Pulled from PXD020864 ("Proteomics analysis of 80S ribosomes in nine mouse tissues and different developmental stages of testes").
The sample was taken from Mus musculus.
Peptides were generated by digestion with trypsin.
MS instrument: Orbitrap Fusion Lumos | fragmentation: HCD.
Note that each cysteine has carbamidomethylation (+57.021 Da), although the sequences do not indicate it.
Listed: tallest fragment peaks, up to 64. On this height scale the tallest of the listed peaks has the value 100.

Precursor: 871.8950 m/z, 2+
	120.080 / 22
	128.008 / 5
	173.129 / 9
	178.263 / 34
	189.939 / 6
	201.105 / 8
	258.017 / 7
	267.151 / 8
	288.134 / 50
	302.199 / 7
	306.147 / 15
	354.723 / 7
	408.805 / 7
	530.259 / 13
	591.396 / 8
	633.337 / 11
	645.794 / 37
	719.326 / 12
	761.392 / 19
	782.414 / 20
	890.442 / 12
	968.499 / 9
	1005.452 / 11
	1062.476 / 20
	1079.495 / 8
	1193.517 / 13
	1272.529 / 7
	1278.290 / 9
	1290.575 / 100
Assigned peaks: 633.337 y6; 761.392 y8; 890.442 y9; 1005.452 y10; 1062.476 y11; 1193.517 y12; 1290.575 y13; 645.794 y13^2; 719.326 y14^2; 306.147 b3; 288.134 b3-H2O; 120.080 F immonium
Rank 1: GTFFPMGDEGASSQVGR
Posterior probability: 99%
Chemical formula: C74H111N21O26S
Calculated mass: 1741.7730 Da
Explained intensity: 65%
Cleavages seen: 8 of 16
Organism: Mus musculus
Residues whose order the peaks leave open: G1-F3, G10-A11, S12-R17